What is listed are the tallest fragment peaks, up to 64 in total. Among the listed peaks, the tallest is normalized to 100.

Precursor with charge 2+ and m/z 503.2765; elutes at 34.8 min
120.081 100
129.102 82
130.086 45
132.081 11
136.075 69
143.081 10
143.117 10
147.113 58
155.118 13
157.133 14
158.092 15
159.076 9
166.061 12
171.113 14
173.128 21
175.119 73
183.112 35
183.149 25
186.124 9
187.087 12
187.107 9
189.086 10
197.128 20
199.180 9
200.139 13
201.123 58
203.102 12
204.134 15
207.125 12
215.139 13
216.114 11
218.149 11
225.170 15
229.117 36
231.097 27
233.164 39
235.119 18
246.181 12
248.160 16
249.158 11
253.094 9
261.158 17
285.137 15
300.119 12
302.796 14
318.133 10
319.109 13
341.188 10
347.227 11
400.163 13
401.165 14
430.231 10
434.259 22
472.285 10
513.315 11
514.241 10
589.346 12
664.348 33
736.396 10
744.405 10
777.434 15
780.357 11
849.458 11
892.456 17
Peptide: LDITESTVK
Estimated confidence: confident
Close rivals: none in contention
Mods: none | Molecular formula: C43H76N10O17 | Mass error: -0.5 ppm | Bonds covered: 7 of 8 | Protein match: Pleiotrophic regulation of anaerobic respiration: response regulator for nar, frd, dms and tor genes (narL, B4EWG0) | Position in protein: 181-189 | Precursor neutral mass: 1004.538 Da
Assignments: y1-H2O at 129.102, y1-NH3 at 130.086, y1 at 147.113, a2 at 201.123, b2 at 229.117, y2 at 246.181, y3 at 347.227, y4 at 434.259, y6 at 664.348, y7 at 777.434, y8 at 892.456

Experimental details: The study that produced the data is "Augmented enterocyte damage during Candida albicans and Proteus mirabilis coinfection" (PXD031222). The study's record names Candida albicans and Proteus mirabilis HI4320. Sample conditions: strain: HI4320; medium: KBM cell culture medium; treatment: none (unconditioned medium); time: 5 h. Digestion was done with trypsin. These spectra were measured on Q Exactive HF.